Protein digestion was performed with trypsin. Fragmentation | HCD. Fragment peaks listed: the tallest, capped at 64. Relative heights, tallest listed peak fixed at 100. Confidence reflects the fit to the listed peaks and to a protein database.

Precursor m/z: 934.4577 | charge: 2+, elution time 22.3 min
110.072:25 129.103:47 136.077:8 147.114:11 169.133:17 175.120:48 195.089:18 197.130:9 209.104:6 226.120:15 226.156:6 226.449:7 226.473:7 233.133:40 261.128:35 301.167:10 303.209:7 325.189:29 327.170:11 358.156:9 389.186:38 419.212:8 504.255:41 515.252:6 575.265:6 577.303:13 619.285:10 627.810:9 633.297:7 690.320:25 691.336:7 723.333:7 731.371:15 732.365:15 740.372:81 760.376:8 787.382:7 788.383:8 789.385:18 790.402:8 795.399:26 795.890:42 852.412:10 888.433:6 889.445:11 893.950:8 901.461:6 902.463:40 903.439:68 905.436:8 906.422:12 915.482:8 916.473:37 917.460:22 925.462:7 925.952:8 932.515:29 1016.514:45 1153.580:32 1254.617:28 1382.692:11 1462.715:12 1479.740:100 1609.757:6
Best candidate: M(ox)IQPQTHLNVADNSGAR [very strong, 99%]
Modifications: oxidation on M1 | Molecular formula: C76H126N26O27S | Monoisotopic mass: 1866.9006 Da | Mass error: +0.1 ppm | Matched intensity: 68% | Bonds covered: 12 of 16 | Measured neutral mass: 1866.901 Da
Peak labels: y1 175.120 | y5 504.255 | y6 619.285 | y7 690.320 | y8 789.385 | y9 903.439 | y10 1016.514 | y11 1153.580 | y12 1254.617 | y12++ 627.810 | y13 1382.692 | y14 1479.740 | y14++ 740.372 | b2 261.128 | b3 389.186 | b7 852.412 | y14-NH3 1462.715 | y14-H2O++ 731.371 | y15-H2O++ 795.399 | y15-NH3++ 795.890 | b2-CH4SO 197.130 | b3-CH4SO 325.189 | a2 233.133 | prec-CH4SO++ 902.463 | prec-H2O++ 925.462 | prec-NH3++ 925.952 | int. QP 226.120 | int. PQT 327.170 | Imm-H 110.072